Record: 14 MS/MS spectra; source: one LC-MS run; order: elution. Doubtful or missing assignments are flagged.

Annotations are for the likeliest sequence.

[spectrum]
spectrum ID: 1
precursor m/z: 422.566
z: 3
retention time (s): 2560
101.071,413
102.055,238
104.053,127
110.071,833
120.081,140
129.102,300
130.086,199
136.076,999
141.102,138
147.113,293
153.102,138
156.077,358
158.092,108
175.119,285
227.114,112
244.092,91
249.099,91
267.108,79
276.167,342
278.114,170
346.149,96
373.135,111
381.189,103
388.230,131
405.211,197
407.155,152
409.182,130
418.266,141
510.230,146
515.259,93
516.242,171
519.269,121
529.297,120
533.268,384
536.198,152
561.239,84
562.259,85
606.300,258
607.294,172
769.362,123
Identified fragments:
147.113,y1 +K
418.266,y4 +TGI
381.189,b3 +SVH(+57.02)
510.230,b4 +E
129.102,y1-18
130.086,y1-17
529.297,y5-17
101.071,imm. Q
102.055,imm. E
110.071,imm. H
Candidate: SVH(+57.02)EPLQTGIK [0.45] or (+57.02)-SVHEPLQTGIK [0.25] or something unlisted [0.30]
The site of the modification is ambiguous.

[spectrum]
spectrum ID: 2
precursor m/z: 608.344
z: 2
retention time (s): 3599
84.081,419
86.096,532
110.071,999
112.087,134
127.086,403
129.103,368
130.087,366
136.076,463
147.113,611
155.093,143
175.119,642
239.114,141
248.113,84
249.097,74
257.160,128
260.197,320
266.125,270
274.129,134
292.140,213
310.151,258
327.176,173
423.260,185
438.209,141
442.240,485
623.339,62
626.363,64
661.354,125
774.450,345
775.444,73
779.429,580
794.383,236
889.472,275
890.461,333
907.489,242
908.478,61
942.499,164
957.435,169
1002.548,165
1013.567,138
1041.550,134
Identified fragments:
175.119,y1 +R
661.354,y7
774.450,y8 +I
889.472,y9 +D
1002.548,y10 +L
442.240,b3 +(+57.02)-RLD
626.363,b5 +IA
942.499,b9
1041.550,b10 +V
257.160,y2-17
1013.567,a10
86.096,imm. L/I
112.087,imm. R-17
Candidate: (+57.02)-RLDIASGTAVR [0.85] or something unlisted [0.15]

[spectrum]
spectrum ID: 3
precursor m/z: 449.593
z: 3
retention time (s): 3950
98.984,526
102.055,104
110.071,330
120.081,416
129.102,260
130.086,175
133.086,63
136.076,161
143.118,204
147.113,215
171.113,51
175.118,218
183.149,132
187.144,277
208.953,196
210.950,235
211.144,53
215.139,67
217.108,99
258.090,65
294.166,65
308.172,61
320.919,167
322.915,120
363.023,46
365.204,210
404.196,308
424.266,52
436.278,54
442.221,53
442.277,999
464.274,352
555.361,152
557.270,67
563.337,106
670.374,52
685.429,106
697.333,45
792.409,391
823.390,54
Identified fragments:
175.118,y1 +R
442.277,y4 +PLG
555.361,y5 +L
294.166,b2 +RH
365.204,b3 +A
464.274,b4 +V
563.337,b5 +V
792.409,b7 +ND
424.266,y4-18
436.278,a4
308.172,HAV internal
110.071,imm. H
Candidate: RHAVVNDLPLGR [0.99]

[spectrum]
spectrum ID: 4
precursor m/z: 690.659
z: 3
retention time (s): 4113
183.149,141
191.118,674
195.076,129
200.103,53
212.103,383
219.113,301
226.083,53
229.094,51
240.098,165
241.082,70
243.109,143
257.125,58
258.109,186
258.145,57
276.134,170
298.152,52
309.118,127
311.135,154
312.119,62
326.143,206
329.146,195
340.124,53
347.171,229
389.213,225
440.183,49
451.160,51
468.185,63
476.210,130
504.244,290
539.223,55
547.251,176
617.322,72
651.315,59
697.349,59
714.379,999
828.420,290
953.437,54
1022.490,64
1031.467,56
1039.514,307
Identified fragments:
389.213,y3 +NQK
504.244,y4 +N(+0.98)
617.322,y5 +I
714.379,y6 +P
828.420,y7 +N
1039.514,y9 +PN
219.113,b2 +AF
347.171,b3 +Q
476.210,b4 +E
547.251,b5 +A
258.145,y2-17
697.349,y6-17
1022.490,y9-17
191.118,a2
200.103,AQ internal
212.103,NP internal
229.094,NN internal
240.098,QE-18 internal
243.109,QN internal
257.125,QQ internal
258.109,QE internal
276.134,FQ internal
311.135,QEA-18 internal
329.146,QEA internal
Candidate: AFQEAQQNNPNNPIN(+0.98)NQK [0.95]

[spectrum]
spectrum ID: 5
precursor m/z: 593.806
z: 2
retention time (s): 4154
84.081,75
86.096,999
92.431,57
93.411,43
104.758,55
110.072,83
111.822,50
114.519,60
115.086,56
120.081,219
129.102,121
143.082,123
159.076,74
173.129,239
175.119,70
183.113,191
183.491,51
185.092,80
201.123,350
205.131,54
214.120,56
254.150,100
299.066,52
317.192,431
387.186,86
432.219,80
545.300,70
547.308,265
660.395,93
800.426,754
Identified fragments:
175.119,y1 +R
317.192,y3 +AA
432.219,y4 +N(+0.98)
545.300,y5 +I
800.426,y8 +PSA
201.123,b2 +LS
387.186,b4 +AD
183.113,b2-18
254.150,b3-18
173.129,a2
115.086,AA-28 internal
143.082,AA internal
159.076,SA internal
185.092,PS internal
86.096,imm. L/I
Candidate: LSADPSAIN(+0.98)AAR [0.99]

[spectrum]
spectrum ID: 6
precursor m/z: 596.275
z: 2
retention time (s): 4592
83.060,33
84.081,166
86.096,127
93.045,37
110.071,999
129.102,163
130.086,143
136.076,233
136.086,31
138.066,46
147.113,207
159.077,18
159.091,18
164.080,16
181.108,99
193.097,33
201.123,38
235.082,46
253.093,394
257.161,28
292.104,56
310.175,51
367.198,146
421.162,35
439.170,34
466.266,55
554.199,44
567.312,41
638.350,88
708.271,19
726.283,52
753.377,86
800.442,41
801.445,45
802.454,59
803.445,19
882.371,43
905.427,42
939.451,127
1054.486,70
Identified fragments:
147.113,y1 +K
310.175,y2 +Y
367.198,y3 +G
466.266,y4 +V
567.312,y5 +T
638.350,y6 +A
753.377,y7 +N(+0.98)
939.451,y8 +W
1054.486,y9 +D
253.093,b2 +HD
439.170,b3 +W
554.199,b4 +N(+0.98)
726.283,b6 +AT
882.371,b8 +VG
129.102,y1-18
130.086,y1-17
235.082,b2-18
421.162,b3-18
708.271,b6-18
201.123,TV internal
84.081,imm. K-17
110.071,imm. H
136.076,imm. Y
159.091,imm. W
Candidate: HDWN(+0.98)ATVGYK [0.99]

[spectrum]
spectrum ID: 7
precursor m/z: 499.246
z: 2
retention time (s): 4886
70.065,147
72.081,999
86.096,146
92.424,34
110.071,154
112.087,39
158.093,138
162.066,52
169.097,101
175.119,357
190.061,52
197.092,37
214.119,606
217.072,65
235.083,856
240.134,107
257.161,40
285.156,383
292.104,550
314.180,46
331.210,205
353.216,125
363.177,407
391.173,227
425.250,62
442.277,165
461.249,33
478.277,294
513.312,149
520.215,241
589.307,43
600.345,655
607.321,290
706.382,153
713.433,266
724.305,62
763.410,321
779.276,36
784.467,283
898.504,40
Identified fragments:
175.119,y1 +R
331.210,y3 +GV
478.277,y4 +F
607.321,y5 +E
706.382,y6 +V
763.410,y7 +G
235.083,b2 +HN(-17.03)
292.104,b3 +G
391.173,b4 +V
520.215,b5 +E
724.305,b7 +FG
158.093,y1-17
257.161,y2-17
314.180,y3-17
461.249,y4-17
589.307,y5-18
217.072,b2-18
363.177,a4
72.081,imm. V
110.071,imm. H
112.087,imm. R-17
Candidate: HN(-17.03)GVEFGVR [0.75] or something unlisted [0.25]

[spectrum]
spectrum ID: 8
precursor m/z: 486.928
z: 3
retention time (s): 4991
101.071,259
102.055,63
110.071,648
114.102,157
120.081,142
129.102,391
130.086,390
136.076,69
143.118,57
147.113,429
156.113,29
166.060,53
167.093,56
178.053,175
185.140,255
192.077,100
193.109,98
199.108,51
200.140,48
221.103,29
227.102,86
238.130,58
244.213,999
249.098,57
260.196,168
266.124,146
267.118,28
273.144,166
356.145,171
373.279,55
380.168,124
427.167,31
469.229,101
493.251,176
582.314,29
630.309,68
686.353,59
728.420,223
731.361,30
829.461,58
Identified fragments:
147.113,y1 +K
260.196,y2 +L
373.279,y3 +L
728.420,y6 +PEE
829.461,y7 +T
266.124,b2 +(+57.02)-AH
380.168,b3 +N
493.251,b4 +I
630.309,b5 +H
731.361,b6 +T
129.102,y1-18
130.086,y1-17
101.071,a1
238.130,a2
199.108,TP internal
227.102,PE internal
356.145,PEE internal
469.229,PEEL internal
582.314,PEELL internal
102.055,imm. E
110.071,imm. H
Candidate: (+57.02)-AHNIHTPEELLK [0.45] or AH(+57.02)NIHTPEELLK [0.25] or something unlisted [0.30]
The site of the modification is ambiguous.

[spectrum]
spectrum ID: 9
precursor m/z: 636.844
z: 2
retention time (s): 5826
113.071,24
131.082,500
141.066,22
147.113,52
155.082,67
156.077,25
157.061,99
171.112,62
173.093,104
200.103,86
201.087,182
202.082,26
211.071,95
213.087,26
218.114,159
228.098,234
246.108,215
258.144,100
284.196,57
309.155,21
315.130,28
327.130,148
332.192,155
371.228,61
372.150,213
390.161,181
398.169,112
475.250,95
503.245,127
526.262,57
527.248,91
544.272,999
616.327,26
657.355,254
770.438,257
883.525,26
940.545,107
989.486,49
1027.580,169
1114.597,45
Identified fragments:
147.113,y1 +K
332.192,y3 +NA
544.272,y5 +PD
657.355,y6 +I
770.438,y7 +I
883.525,y8 +I
940.545,y9 +G
1027.580,y10 +S
1114.597,y11 +S
246.108,b2 +(+57.02)-TS
390.161,b4 +SG
503.245,b5 +I
616.327,b6 +I
526.262,y5-18
527.248,y5-17
228.098,b2-18
315.130,b3-18
372.150,b4-18
131.082,a1
218.114,a2
475.250,a5
171.112,GI internal
213.087,PD internal
258.144,SGI internal
284.196,GII internal
327.130,PDN internal
371.228,SGII internal
398.169,PDNA internal
Candidate: (+57.02)-TSSGIIIPDNAK [0.90]

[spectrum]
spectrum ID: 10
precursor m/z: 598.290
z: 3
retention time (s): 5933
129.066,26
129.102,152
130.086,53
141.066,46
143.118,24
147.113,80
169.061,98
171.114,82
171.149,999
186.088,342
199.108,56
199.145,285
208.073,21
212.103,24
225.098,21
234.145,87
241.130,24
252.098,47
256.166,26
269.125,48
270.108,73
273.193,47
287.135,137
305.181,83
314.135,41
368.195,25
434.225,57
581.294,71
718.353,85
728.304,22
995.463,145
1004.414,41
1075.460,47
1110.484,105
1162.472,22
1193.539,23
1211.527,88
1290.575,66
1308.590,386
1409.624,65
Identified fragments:
147.113,y1 +K
234.145,y2 +S
305.181,y3 +A
434.225,y4 +E
581.294,y5 +F
995.463,y8 +GYH(+57.02)
1110.484,y9 +D
1211.527,y10 +T
1308.590,y11 +P
1409.624,y12 +T
199.145,b2 +VV
256.166,b3 +G
129.102,y1-18
130.086,y1-17
1290.575,y11-18
171.149,a2
171.114,TP-28 internal
186.088,GQ internal
199.108,TP internal
269.125,GQT-18 internal
287.135,GQT internal
314.135,PTD internal
728.304,PTDGYH(+57.02) internal
Candidate: VVGQTPTDGYH(+57.02)FEASK [0.25] or something unlisted [0.75]

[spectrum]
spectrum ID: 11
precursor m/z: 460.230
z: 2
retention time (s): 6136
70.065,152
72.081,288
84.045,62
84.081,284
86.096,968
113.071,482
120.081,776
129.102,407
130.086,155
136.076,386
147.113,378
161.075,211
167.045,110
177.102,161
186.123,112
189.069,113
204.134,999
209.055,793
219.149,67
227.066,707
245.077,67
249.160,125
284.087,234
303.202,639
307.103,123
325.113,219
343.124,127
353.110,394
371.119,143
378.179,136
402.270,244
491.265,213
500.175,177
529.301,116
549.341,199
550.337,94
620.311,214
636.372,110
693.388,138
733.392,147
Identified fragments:
147.113,y1 +K
204.134,y2 +G
303.202,y3 +V
402.270,y4 +V
549.341,y5 +F
636.372,y6 +S
693.388,y7 +G
227.066,b2 +EN(-17.03)
284.087,b3 +G
371.119,b4 +S
129.102,y1-18
130.086,y1-17
186.123,y2-18
209.055,b2-18
353.110,b4-18
500.175,b5-18
343.124,a4
72.081,imm. V
84.045,imm. E-18
84.081,imm. K-17
120.081,imm. F
Candidate: EN(-17.03)GSFVVGK [0.75] or something unlisted [0.25]

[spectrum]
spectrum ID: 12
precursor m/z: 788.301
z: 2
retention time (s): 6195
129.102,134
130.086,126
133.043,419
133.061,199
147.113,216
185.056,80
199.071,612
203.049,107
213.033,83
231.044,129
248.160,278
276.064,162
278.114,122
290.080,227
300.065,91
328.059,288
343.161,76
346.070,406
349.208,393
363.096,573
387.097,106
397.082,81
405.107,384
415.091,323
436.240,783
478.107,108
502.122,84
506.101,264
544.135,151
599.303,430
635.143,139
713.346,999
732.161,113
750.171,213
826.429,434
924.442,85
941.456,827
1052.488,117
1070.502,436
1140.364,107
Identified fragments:
147.113,y1 +K
248.160,y2 +T
349.208,y3 +T
436.240,y4 +S
599.303,y5 +Y
713.346,y6 +N
826.429,y7 +I
941.456,y8 +D
1070.502,y9 +E
231.044,b2 +C(+39.99)S
346.070,b3 +D
506.101,b4 +C(+57.02)
635.143,b5 +E
750.171,b6 +D
1140.364,b9 +INY
129.102,y1-18
130.086,y1-17
1052.488,y9-18
213.033,b2-18
328.059,b3-18
732.161,b6-18
203.049,a2
478.107,a4
276.064,DC(+57.02) internal
278.114,NY internal
290.080,C(+57.02)E internal
343.161,DIN internal
363.096,SDC(+57.02) internal
387.097,DC(+57.02)E-18 internal
405.107,DC(+57.02)E internal
133.043,imm. C(cam)
Candidate: C(+39.99)SDC(+57.02)EDINYSTTK [0.75] or something unlisted [0.25]

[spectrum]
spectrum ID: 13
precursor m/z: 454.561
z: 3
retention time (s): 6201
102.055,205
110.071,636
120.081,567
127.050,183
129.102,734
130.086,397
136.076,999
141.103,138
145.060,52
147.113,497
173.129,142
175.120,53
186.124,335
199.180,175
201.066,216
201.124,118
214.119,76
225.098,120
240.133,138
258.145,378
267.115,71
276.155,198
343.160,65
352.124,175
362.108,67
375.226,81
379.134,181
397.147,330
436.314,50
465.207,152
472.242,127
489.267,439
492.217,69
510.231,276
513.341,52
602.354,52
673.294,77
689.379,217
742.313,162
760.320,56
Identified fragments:
147.113,y1 +K
276.155,y2 +E
375.226,y3 +V
489.267,y4 +N
602.354,y5 +I
689.379,y6 +S
397.147,b3 +(+57.02)-DSH
510.231,b4 +I
673.294,b5 +Y
760.320,b6 +S
129.102,y1-18
130.086,y1-17
258.145,y2-18
472.242,y4-17
379.134,b3-18
492.217,b4-18
742.313,b6-18
145.060,a1
173.129,SI-28 internal
186.124,NV-28 internal
201.124,SI internal
214.119,NV internal
225.098,SH internal
343.160,NVE internal
102.055,imm. E
110.071,imm. H
136.076,imm. Y
Candidate: (+57.02)-DSHIYSINVEK [0.35] or DSH(+57.02)IYSINVEK [0.30] or D(+57.02)SHIYSINVEK [0.05] or something unlisted [0.30]
The site of the modification is ambiguous.

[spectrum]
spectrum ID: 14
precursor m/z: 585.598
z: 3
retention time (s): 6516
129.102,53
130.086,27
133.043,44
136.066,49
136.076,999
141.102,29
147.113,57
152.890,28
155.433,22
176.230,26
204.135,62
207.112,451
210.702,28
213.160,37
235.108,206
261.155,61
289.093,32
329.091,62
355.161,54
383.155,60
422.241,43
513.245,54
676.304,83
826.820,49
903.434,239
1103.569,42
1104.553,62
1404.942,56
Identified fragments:
147.113,y1 +K
204.135,y2 +G
513.245,y4 +H(+57.02)D
676.304,y5 +Y
903.434,y8 +GGI
235.108,b2 +YA
129.102,y1-18
130.086,y1-17
207.112,a2
133.043,imm. C(cam)
136.076,imm. Y
Candidate: YAEGC(+57.02)ASLGGIYH(+57.02)DGK [0.30] or YAEGC(+57.02)ASLGGIYHD(+57.02)GK [0.05] or something unlisted [0.65]
The site of the modification is ambiguous.

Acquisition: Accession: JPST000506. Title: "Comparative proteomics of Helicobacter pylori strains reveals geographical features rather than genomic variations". Sample conditions: organism: Helicobacter pylori. enzyme=trypsin.